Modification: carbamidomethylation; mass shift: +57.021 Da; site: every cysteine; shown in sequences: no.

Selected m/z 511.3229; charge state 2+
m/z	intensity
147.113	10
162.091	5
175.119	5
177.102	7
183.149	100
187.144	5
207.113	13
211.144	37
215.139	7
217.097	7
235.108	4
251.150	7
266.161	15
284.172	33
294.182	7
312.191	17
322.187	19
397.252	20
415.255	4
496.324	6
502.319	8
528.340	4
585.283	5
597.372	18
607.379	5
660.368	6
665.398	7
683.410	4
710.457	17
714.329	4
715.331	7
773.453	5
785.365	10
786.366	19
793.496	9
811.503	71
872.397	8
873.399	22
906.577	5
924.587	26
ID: PLTLTVLHK
Posterior probability: 0.99
Modifications: none
Calculated monoisotopic mass: 1020.6332 Da
Precursor error: -1.9 ppm
Share of listed intensity explained: 72%
Cleavage: one end was not made by the enzyme
Fragment assignments: 183.149 [a2], 811.503 [y7], 211.144 [b2], 284.172 [y2], 924.587 [y8], 397.252 [y3], 597.372 [y5], 710.457 [y6], 312.191 [b3], 266.161 [y2-H2O], 147.113 [y1], 793.496 [y7-H2O], 502.319 [parent-H2O++], 215.139 [internal LT], 251.150 [internal LH], 294.182 [b3-H2O], 496.324 [y4], 906.577 [y8-H2O], 607.379 [b6-H2O], 187.144 [internal LT-CO], 415.255 [internal TLTV]

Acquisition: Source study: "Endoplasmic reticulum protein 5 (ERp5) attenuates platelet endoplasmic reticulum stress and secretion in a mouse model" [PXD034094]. Material from Mus musculus was analysed. Sample conditions: genotype: wild type; material: platelet releasate; treatment: thrombin 0.5 U/ml; time: 5 min; sex: male. The proteins underwent trypsin digestion. Peptides were fragmented with HCD and the spectra were recorded on Q Exactive HF.